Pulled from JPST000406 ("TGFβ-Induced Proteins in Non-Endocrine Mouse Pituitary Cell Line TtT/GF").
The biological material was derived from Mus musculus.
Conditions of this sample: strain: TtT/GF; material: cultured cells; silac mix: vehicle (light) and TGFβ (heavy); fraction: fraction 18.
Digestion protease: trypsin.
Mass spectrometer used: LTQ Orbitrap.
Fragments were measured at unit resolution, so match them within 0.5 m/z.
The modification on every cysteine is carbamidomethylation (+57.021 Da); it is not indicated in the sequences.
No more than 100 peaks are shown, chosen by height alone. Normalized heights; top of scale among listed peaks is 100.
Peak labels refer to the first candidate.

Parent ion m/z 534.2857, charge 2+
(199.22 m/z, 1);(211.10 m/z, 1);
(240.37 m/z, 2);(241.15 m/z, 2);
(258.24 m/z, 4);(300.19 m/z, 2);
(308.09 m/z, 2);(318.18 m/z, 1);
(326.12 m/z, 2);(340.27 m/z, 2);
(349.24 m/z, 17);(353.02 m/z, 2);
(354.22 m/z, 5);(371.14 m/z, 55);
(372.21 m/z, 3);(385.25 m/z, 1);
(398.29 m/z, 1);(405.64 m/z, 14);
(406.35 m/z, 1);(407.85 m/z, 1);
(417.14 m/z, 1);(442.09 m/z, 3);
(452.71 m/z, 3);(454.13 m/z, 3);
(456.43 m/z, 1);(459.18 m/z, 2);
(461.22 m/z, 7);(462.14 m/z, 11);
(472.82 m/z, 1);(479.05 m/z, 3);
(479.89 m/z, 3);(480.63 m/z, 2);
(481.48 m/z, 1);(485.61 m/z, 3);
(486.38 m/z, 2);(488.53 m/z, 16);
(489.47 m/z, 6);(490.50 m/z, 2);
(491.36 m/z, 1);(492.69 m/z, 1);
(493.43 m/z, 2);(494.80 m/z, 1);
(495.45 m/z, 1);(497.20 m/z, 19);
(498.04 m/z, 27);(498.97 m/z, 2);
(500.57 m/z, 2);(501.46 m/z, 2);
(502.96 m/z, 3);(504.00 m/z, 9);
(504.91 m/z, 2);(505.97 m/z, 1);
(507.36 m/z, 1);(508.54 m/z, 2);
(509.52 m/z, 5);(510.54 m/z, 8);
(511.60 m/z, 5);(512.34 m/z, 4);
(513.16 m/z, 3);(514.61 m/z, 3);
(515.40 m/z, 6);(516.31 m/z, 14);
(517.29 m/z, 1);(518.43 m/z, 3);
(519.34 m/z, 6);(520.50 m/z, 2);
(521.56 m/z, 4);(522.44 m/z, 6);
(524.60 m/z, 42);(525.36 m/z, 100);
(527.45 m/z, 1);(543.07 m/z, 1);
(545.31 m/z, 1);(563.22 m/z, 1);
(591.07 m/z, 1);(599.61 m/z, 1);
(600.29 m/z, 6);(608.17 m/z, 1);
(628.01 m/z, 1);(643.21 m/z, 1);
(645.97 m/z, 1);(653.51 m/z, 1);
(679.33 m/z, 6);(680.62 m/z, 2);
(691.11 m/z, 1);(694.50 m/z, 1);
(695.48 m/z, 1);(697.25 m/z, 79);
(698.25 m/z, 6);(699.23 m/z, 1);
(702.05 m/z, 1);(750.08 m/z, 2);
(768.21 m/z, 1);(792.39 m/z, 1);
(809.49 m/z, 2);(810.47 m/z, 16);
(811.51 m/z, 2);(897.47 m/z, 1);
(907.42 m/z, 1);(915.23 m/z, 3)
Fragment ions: y4 = 442.09, y6 = 600.29, y7++ = 349.24, y8 = 810.47, y8++ = 405.64, a5 = 497.20, b3 or y3 = 371.14, b7 or y7 = 697.25, prec-H2O++ = 525.36, y8 iso1 = 811.51
Proposed peptides: {"CPLPGTAAFK[Label:13C(6)]": 0.99}
Chemical formula: C42[13C]6H76N12O13S | Error: -0.8 ppm | Matched intensity: 50% | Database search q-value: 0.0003 | Protein: Latent-transforming growth factor beta-binding protein 1 (Ltbp1, Q8CG19) | Protein's organism: Mus musculus | Order taken from the database: C1-P2, G5-T6, A7-K10